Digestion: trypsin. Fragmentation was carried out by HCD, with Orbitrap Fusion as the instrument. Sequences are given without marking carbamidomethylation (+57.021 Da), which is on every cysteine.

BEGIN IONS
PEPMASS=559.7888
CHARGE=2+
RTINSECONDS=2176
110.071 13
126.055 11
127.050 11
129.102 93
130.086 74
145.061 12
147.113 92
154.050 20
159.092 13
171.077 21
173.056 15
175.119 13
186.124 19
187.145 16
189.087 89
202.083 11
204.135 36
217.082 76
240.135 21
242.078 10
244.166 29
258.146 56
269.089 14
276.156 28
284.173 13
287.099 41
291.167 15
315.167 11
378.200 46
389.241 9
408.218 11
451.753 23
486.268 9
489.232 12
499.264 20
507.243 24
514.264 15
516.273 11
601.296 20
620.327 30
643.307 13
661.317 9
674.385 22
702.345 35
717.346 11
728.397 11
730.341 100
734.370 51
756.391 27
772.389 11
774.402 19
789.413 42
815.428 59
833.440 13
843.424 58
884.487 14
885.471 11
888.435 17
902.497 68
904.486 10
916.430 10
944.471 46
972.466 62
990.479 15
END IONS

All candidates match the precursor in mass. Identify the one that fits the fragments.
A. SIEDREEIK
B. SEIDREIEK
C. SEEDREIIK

B. Matched b and y ions stand at 8 for A, 13 for B and 6 for C.

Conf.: 99%
Fragment matches: [(730.341, "b6"), (129.102, "y1-H2O"), (147.113, "y1"), (189.087, "a2"), (217.082, "b2"), (130.086, "y1-NH3"), (902.497, "y7"), (972.466, "b8"), (815.428, "a7"), (843.424, "b7"), (258.146, "y2-H2O"), (944.471, "a8"), (789.413, "y6"), (702.345, "a6"), (276.156, "y2"), (451.753, "y7(2+)"), (674.385, "y5"), (601.296, "b5"), (514.264, "internal EIDR"), (884.487, "y7-H2O"), (772.389, "y6-NH3"), (885.471, "y7-NH3"), (516.273, "y8(2+)"), (389.241, "y3")]